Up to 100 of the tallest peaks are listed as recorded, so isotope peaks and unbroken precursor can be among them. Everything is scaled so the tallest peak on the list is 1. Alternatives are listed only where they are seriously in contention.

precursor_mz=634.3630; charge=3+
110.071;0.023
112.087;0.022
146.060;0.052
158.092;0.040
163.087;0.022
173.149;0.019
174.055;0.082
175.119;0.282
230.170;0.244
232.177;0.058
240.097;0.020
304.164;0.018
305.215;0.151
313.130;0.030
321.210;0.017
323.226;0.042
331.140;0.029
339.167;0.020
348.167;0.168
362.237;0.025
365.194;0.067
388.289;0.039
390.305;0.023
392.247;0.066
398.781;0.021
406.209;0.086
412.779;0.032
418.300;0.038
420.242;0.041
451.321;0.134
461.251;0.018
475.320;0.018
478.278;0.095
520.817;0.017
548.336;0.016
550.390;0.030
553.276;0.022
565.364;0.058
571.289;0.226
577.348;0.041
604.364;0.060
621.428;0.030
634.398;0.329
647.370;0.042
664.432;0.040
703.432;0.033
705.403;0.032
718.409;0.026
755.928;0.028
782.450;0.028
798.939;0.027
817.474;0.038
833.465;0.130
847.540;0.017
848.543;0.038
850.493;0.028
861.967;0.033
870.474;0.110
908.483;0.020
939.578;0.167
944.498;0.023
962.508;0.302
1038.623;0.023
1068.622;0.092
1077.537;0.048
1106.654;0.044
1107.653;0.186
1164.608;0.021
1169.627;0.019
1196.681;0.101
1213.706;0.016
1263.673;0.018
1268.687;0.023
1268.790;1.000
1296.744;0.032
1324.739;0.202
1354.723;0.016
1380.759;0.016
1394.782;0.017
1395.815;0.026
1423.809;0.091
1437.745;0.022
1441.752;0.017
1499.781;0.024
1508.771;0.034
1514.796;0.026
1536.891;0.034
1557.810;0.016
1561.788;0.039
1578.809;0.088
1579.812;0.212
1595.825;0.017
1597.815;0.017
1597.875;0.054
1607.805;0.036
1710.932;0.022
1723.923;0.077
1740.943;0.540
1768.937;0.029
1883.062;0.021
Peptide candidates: {"[TMTpro]-SK[TMTpro]DEQQVIW[Trp->Kynurenin]R": "90%"}
Modified residues: a TMTpro tag on the N-terminus, a TMTpro tag on K2 and oxidation to kynurenine on W9 | Theoretical neutral mass: 1900.0664 Da | Precursor mass error: +0.4 ppm | Backbone bonds with an ion: 9 of 9 | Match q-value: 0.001 | Taxon: Mus musculus | Stretches of unproven order: none
Interpreted peaks: [(962.508, "y7"), (175.119, "y1"), (1324.739, "b6"), (348.167, "y2-NH3"), (939.578, "b3"), (305.215, "cleaved tag"), (833.465, "y6"), (1196.681, "b5"), (478.278, "y3"), (1068.622, "b4"), (1423.809, "b7"), (365.194, "y2"), (392.247, "b1"), (1077.537, "y8"), (577.348, "y4"), (158.092, "y1-NH3"), (1536.891, "b8"), (1296.744, "a6"), (705.403, "y5"), (412.779, "b2++"), (1395.815, "a7"), (944.498, "y7-H2O"), (112.087, "imm. R-NH3"), (461.251, "y3-NH3")]

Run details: Sample: Mus musculus. The sample: strain: C57BL/6J; genotype: wild type; mixed in run: ages 6, 15, 24 and 30 months. Protease: trypsin. Run on Orbitrap Fusion Lumos.